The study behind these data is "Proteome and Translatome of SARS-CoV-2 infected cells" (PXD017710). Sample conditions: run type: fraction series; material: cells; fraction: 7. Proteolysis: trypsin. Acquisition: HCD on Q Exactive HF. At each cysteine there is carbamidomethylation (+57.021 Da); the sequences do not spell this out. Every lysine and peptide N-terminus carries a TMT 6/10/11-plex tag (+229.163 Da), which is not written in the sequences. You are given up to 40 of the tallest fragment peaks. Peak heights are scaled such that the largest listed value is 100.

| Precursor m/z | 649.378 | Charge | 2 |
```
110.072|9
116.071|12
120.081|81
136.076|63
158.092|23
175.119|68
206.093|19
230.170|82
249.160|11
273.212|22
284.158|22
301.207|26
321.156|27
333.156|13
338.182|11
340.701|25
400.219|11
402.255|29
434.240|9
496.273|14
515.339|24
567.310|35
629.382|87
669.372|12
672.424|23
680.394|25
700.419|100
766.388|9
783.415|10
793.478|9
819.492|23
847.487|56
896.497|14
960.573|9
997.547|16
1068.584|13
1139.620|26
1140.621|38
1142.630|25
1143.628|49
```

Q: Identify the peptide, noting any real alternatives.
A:
#1 ATLNAFLYR [confident]

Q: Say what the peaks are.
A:
175.119,y1
338.182,y2
669.372,y5
783.415,y6
896.497,y7
997.547,y8
301.207,b1
402.255,b2
515.339,b3
629.382,b4
700.419,b5
847.487,b6
960.573,b7
158.092,y1-17
321.156,y2-17
434.240,y3-17
766.388,y6-17
273.212,a1
672.424,a5
819.492,a6
333.156,int NAF
400.219,int TLNA
120.081,F immonium
136.076,Y immonium
230.170,whole tag

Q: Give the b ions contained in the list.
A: b1, b2, b3, b4, b5, b6 and b7.